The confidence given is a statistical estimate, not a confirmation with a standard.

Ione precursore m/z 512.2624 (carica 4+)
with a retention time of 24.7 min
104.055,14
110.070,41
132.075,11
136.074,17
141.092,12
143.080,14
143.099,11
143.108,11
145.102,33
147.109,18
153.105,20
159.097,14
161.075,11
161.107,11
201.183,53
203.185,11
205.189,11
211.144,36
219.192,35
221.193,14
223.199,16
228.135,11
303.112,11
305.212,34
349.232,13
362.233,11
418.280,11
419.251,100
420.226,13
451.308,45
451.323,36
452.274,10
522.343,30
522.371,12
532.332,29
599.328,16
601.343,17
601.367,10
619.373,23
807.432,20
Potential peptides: {"[iTRAQ8plex]-NISMGMNLNNMAK[iTRAQ8plex]": "90%"}
Modified residues: an iTRAQ 8-plex tag on the N-terminus and an iTRAQ 8-plex tag on K13
Precursor error: -23.3 ppm
Intensity explained: 32%
Backbone bonds with an ion: 5 of 12
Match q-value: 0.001
Protein match: DNA sliding clamp PCNA (Ahy_A06g026732, A0A445CLH1)
Position in protein: 65-77
Protein's organism: Arachis hypogaea
Order not fixed by the main ion series: M4-G5, M6-A12
Peak annotations: M immonium 104.055, internal GMN 303.112, tag ion 305.212, b1+ 419.251, y1+ 451.323, b2+ 532.332, b3-H2O+ 601.367, b3+ 619.373, b5+ 807.432

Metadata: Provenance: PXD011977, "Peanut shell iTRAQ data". This one is from Arachis hypogaea. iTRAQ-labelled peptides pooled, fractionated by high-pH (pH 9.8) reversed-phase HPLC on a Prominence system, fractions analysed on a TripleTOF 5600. Sample details: run type: fraction series; material: shell; extract: high-pH reversed-phase peptide fraction; itraq channels: mixed treatment conditions. Cleavage enzyme: trypsin. Which instrument? TripleTOF 5600.